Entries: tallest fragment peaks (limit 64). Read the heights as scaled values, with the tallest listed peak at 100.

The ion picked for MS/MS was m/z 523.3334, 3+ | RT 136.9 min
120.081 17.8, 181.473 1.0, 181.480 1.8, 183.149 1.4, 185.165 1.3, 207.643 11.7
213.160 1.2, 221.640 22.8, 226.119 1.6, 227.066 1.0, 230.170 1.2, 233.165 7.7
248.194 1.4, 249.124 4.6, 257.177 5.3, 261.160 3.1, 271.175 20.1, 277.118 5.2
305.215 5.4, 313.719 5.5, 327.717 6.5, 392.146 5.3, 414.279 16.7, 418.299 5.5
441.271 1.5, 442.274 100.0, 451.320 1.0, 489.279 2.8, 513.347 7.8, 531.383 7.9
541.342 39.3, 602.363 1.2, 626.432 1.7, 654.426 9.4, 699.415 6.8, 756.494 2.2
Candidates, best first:
#1 [TMTpro]-LIPQIPISINR | 0.90
Chemical formula: C66[13C]7H127N17[15N]2O18 | Calculated mass: 1566.9782 Da | Error: +0.1 ppm | Share of listed intensity explained: 9% | Cleavages seen: 6 of 10 | Source protein: 5-taurinomethyluridine-[tRNA] synthase subunit MTO1, mitochondrial (Mto1, Q923Z3) | Residues: 530-540 | Taxon: Mus musculus
Annotation:
305.215	whole tag
418.299	b(1)
489.279	y(4)
531.383	b(2)
602.363	y(5)
699.415	y(6)
756.494	b(4)

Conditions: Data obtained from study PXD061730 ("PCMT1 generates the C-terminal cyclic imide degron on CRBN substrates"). Species in the dataset: Homo sapiens and Mus musculus. Sample conditions: run type: fraction series; material: hippocampus; tmt channels: wild type and Crbn knockout mice (4 each); fraction: 14. Proteins were digested with trypsin. The spectra come from Orbitrap Eclipse, and fragmentation was by HCD.